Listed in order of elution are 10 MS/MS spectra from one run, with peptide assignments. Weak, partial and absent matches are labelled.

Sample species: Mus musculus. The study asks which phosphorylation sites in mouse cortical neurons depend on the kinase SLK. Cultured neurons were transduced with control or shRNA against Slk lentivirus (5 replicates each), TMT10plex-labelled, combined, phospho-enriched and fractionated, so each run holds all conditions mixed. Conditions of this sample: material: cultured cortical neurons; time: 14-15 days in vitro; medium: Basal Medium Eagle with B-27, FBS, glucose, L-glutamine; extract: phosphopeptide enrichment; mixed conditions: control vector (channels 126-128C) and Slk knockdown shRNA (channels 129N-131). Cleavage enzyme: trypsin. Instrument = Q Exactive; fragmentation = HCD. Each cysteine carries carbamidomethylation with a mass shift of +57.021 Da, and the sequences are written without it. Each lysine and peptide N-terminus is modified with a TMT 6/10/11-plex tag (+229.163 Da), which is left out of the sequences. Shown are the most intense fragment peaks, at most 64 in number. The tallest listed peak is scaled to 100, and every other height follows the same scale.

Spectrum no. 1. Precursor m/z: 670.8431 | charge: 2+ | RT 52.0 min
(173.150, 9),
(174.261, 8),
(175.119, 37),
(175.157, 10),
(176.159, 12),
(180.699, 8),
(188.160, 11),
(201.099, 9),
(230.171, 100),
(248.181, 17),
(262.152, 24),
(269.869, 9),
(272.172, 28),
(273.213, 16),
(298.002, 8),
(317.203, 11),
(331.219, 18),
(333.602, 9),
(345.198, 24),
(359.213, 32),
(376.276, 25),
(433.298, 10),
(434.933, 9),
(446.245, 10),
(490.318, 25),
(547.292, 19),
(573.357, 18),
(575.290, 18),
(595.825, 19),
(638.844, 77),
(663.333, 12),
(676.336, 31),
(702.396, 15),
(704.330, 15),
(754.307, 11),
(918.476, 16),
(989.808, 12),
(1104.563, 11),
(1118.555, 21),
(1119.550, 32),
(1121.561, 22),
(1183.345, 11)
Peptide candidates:
- ESEEM[Oxidation]GGK, probability 0.95
Error: +1.6 ppm
Intensity explained: 51%
Backbone bonds with an ion: 7 of 7
Observed mass: 1339.672 Da
Peaks accounted for:
(173.150, 9) ?,
(174.261, 8) ?,
(175.119, 37) ?,
(175.157, 10) ?,
(176.159, 12) ?,
(180.699, 8) ?,
(188.160, 11) ?,
(201.099, 9) ?,
(230.171, 100) intact tag,
(248.181, 17) ?,
(262.152, 24) ?,
(269.869, 9) ?,
(272.172, 28) ?,
(273.213, 16) ?,
(298.002, 8) ?,
(317.203, 11) ?,
(331.219, 18) a1,
(333.602, 9) ?,
(345.198, 24) ?,
(359.213, 32) b1,
(376.276, 25) y1,
(433.298, 10) y2,
(434.933, 9) ?,
(446.245, 10) b2,
(490.318, 25) y3,
(547.292, 19) a3,
(573.357, 18) y4-CH4SO,
(575.290, 18) b3,
(595.825, 19) ?,
(638.844, 77) parent-CH4SO²⁺,
(663.333, 12) ?,
(676.336, 31) a4,
(702.396, 15) y5-CH4SO,
(704.330, 15) b4,
(754.307, 11) ?,
(918.476, 16) y7-CH4SO,
(989.808, 12) ?,
(1104.563, 11) ?,
(1118.555, 21) ?,
(1119.550, 32) ?,
(1121.561, 22) ?,
(1183.345, 11) ?

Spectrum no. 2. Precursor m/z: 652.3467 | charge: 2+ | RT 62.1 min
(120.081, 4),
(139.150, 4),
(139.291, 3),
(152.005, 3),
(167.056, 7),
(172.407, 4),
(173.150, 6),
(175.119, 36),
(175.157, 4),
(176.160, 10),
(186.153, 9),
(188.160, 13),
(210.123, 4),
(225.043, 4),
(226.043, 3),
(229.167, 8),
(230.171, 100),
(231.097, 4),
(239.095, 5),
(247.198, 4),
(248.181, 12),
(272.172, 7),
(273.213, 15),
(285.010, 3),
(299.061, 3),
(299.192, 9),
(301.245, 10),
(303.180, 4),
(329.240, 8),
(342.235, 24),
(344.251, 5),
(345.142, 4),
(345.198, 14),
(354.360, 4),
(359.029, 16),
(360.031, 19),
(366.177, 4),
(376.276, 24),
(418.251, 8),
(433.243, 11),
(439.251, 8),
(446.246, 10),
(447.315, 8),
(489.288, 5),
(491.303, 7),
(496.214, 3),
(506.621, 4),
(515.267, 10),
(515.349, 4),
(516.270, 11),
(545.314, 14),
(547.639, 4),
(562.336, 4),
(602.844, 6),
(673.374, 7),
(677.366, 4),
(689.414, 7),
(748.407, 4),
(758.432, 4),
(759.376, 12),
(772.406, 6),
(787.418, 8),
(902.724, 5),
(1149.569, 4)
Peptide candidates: no reliable match
Observed mass: 1302.679 Da

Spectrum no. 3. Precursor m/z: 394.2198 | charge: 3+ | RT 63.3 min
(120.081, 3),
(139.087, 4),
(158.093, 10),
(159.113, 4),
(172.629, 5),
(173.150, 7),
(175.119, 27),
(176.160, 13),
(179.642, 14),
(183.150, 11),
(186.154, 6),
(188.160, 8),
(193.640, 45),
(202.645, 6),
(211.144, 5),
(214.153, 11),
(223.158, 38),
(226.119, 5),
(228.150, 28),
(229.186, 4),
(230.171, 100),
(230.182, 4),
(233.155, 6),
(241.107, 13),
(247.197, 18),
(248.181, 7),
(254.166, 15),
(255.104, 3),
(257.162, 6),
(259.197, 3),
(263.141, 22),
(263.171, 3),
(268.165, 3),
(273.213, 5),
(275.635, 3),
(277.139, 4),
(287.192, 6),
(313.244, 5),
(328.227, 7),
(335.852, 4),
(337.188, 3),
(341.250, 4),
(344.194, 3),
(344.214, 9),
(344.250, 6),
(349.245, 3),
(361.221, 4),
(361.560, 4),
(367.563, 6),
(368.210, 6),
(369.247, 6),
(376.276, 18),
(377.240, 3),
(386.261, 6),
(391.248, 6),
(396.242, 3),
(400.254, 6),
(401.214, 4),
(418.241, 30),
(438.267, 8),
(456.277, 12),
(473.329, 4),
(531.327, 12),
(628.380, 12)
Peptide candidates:
- RS[Phospho]PLGSVR, probability 0.90
Error: +4.0 ppm
Intensity explained: 44%
Backbone bonds with an ion: 6 of 7
Observed mass: 1179.638 Da
Peaks accounted for:
(120.081, 3) ?,
(139.087, 4) ?,
(158.093, 10) y1-NH3,
(159.113, 4) ?,
(172.629, 5) ?,
(173.150, 7) ?,
(175.119, 27) y1,
(176.160, 13) ?,
(179.642, 14) ?,
(183.150, 11) ?,
(186.154, 6) ?,
(188.160, 8) ?,
(193.640, 45) b1²⁺,
(202.645, 6) ?,
(211.144, 5) ?,
(214.153, 11) ?,
(223.158, 38) ?,
(226.119, 5) ?,
(228.150, 28) b2-H3PO4²⁺,
(229.186, 4) ?,
(230.171, 100) intact tag,
(230.182, 4) ?,
(233.155, 6) ?,
(241.107, 13) ?,
(247.197, 18) ?,
(248.181, 7) ?,
(254.166, 15) ?,
(255.104, 3) ?,
(257.162, 6) y2-NH3,
(259.197, 3) ?,
(263.141, 22) ?,
(263.171, 3) ?,
(268.165, 3) internal-PLG,
(273.213, 5) ?,
(275.635, 3) ?,
(277.139, 4) b2²⁺,
(287.192, 6) ?,
(313.244, 5) ?,
(328.227, 7) ?,
(335.852, 4) ?,
(337.188, 3) ?,
(341.250, 4) ?,
(344.194, 3) y3-NH3,
(344.214, 9) ?,
(344.250, 6) ?,
(349.245, 3) ?,
(361.221, 4) y3,
(361.560, 4) parent-H3PO4³⁺,
(367.563, 6) ?,
(368.210, 6) ?,
(369.247, 6) ?,
(376.276, 18) ?,
(377.240, 3) ?,
(386.261, 6) ?,
(391.248, 6) ?,
(396.242, 3) ?,
(400.254, 6) ?,
(401.214, 4) y4-NH3,
(418.241, 30) y4,
(438.267, 8) ?,
(456.277, 12) ?,
(473.329, 4) ?,
(531.327, 12) y5,
(628.380, 12) y6

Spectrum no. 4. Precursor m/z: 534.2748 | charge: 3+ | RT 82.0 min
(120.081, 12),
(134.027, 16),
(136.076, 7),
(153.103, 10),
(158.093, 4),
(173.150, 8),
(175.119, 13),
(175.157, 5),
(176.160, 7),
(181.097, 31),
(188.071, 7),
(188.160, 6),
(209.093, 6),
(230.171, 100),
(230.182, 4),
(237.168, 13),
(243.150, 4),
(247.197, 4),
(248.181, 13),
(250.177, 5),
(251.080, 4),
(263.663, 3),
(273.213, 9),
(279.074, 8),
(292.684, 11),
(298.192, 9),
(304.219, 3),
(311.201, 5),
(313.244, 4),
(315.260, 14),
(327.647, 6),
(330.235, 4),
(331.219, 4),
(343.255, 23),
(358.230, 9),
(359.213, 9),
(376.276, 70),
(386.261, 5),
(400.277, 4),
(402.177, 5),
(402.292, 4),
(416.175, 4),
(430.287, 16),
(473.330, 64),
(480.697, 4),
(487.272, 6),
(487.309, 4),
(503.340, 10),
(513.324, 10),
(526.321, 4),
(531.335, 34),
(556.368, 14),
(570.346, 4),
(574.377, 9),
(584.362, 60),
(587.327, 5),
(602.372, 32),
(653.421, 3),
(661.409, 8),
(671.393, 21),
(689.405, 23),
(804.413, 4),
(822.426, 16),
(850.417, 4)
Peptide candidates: unassigned
Observed mass: 1599.803 Da

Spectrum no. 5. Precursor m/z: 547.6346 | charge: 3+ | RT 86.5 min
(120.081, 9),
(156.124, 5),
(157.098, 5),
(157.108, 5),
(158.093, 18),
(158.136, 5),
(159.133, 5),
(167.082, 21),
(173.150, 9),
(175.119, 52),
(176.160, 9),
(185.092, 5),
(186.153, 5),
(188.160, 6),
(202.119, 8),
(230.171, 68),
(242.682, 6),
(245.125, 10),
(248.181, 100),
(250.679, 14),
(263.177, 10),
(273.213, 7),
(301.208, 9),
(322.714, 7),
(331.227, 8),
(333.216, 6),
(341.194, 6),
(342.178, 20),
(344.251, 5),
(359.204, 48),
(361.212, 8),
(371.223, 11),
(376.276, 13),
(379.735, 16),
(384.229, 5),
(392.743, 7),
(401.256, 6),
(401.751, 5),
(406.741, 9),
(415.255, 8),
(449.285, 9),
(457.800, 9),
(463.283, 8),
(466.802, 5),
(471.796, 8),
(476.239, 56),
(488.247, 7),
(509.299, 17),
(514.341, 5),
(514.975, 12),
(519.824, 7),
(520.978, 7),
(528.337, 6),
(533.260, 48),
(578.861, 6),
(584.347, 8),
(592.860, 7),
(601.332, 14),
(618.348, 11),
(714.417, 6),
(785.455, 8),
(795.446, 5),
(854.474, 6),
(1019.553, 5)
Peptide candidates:
- RRFS[Phospho]ALLEPSR, probability 0.99
Error: +3.5 ppm
Intensity explained: 41%
Backbone bonds with an ion: 6 of 10
Observed mass: 1639.882 Da
Peaks accounted for:
(120.081, 9) immonium F,
(156.124, 5) ?,
(157.098, 5) ?,
(157.108, 5) y1-H2O,
(158.093, 18) y1-NH3,
(158.136, 5) ?,
(159.133, 5) ?,
(167.082, 21) ?,
(173.150, 9) ?,
(175.119, 52) y1,
(176.160, 9) ?,
(185.092, 5) ?,
(186.153, 5) ?,
(188.160, 6) ?,
(202.119, 8) ?,
(230.171, 68) intact tag,
(242.682, 6) ?,
(245.125, 10) y2-NH3,
(248.181, 100) ?,
(250.679, 14) ?,
(263.177, 10) b2-NH3²⁺,
(273.213, 7) ?,
(301.208, 9) ?,
(322.714, 7) ?,
(331.227, 8) ?,
(333.216, 6) ?,
(341.194, 6) y3-H2O,
(342.178, 20) y3-NH3,
(344.251, 5) ?,
(359.204, 48) y3,
(361.212, 8) ?,
(371.223, 11) ?,
(376.276, 13) ?,
(379.735, 16) b4-H3PO4²⁺,
(384.229, 5) y7-H2O²⁺,
(392.743, 7) ?,
(401.256, 6) ?,
(401.751, 5) ?,
(406.741, 9) ?,
(415.255, 8) b5-H3PO4²⁺,
(449.285, 9) ?,
(457.800, 9) ?,
(463.283, 8) ?,
(466.802, 5) ?,
(471.796, 8) b6-H3PO4²⁺,
(476.239, 56) ?,
(488.247, 7) y4,
(509.299, 17) ?,
(514.341, 5) ?,
(514.975, 12) parent-H3PO4³⁺,
(519.824, 7) ?,
(520.978, 7) ?,
(528.337, 6) b7-H3PO4²⁺,
(533.260, 48) ?,
(578.861, 6) ?,
(584.347, 8) ?,
(592.860, 7) b8-H3PO4²⁺,
(601.332, 14) y5,
(618.348, 11) ?,
(714.417, 6) y6,
(785.455, 8) y7,
(795.446, 5) ?,
(854.474, 6) y8-H3PO4,
(1019.553, 5) ?

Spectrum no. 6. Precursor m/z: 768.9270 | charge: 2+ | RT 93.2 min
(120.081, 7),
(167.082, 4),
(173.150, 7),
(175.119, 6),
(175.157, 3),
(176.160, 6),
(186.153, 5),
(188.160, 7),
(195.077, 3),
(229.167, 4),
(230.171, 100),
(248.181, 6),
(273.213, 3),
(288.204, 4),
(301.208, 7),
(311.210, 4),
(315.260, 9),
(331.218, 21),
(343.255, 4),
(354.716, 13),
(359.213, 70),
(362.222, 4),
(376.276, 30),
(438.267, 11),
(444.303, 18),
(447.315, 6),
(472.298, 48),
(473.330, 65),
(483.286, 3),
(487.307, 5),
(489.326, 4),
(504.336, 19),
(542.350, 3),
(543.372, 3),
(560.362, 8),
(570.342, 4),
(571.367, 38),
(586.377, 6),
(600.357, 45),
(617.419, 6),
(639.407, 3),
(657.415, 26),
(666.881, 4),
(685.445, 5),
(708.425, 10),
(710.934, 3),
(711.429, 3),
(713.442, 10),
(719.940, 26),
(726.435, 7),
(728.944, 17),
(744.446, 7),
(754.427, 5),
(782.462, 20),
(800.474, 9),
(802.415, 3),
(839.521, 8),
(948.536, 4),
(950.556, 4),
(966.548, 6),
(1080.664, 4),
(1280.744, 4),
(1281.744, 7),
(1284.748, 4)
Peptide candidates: none found
Observed mass: 1535.839 Da

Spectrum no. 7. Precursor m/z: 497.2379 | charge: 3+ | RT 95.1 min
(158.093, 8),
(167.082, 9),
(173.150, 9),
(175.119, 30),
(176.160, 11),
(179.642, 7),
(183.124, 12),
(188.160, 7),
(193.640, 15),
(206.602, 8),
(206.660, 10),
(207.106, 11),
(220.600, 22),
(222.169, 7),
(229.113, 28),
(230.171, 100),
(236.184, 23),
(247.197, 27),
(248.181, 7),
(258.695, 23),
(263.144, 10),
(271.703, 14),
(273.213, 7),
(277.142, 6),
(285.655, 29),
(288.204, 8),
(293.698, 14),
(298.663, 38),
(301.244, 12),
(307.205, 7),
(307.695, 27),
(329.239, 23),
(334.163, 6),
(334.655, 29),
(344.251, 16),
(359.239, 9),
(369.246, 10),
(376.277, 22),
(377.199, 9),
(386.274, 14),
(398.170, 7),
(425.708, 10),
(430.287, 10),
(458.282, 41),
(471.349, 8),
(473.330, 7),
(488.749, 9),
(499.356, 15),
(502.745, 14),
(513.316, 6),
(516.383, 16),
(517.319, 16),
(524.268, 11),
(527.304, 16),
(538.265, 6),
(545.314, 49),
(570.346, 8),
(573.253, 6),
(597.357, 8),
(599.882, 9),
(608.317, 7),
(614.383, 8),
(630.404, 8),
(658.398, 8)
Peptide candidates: unidentified
Observed mass: 1488.692 Da

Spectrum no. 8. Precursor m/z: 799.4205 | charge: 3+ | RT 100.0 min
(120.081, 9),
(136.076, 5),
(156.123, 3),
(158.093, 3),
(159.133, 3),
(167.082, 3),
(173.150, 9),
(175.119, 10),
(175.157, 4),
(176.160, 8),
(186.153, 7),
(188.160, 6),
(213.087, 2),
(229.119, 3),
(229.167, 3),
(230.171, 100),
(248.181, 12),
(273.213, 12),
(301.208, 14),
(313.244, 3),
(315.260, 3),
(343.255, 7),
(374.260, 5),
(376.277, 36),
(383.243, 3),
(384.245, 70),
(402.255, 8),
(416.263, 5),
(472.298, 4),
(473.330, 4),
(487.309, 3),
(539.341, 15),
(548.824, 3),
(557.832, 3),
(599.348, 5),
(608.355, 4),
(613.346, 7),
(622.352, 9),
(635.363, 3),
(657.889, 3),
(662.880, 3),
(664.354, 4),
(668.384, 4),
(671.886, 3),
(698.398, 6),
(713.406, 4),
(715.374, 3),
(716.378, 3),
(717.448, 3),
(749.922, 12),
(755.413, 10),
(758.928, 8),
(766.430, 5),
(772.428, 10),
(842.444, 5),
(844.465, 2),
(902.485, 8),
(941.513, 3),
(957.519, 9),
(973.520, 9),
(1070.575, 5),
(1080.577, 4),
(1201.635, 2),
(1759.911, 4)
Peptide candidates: no peptide assigned
Observed mass: 2395.240 Da

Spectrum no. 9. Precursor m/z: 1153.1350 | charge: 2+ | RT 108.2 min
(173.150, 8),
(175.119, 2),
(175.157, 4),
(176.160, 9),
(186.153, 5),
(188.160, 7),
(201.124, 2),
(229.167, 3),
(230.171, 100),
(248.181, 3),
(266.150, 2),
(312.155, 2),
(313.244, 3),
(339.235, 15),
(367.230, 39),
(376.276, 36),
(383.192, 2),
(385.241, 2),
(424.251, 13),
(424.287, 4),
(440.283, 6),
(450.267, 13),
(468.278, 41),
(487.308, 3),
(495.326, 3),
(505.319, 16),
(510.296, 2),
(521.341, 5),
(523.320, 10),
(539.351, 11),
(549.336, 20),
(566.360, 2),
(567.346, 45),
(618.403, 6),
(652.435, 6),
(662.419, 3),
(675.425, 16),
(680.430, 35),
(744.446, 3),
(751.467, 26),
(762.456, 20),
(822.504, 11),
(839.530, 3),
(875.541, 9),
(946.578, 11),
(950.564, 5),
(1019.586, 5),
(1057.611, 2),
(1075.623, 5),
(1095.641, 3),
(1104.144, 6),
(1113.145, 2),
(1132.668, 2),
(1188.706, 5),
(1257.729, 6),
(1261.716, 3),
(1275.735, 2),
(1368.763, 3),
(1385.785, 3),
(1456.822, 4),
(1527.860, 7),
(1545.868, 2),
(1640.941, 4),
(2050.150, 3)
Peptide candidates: not identified
Observed mass: 2304.255 Da

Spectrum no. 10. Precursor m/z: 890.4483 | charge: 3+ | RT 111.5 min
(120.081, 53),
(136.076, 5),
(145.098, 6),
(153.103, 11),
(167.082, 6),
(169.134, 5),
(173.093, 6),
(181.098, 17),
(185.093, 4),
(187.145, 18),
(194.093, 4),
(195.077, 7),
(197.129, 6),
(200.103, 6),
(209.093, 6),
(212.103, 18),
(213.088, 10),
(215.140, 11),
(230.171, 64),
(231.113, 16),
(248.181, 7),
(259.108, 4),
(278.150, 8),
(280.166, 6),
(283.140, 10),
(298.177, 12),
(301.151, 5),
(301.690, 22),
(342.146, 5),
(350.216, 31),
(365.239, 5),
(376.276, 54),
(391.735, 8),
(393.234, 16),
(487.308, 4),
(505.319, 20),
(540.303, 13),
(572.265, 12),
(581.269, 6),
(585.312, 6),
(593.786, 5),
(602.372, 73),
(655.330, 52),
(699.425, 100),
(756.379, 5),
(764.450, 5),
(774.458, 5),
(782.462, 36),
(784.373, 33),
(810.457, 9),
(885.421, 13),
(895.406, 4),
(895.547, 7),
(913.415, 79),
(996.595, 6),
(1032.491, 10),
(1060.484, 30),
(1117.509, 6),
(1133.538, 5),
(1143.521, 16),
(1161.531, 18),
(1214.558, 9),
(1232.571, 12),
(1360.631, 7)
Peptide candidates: no confident match
Observed mass: 2668.323 Da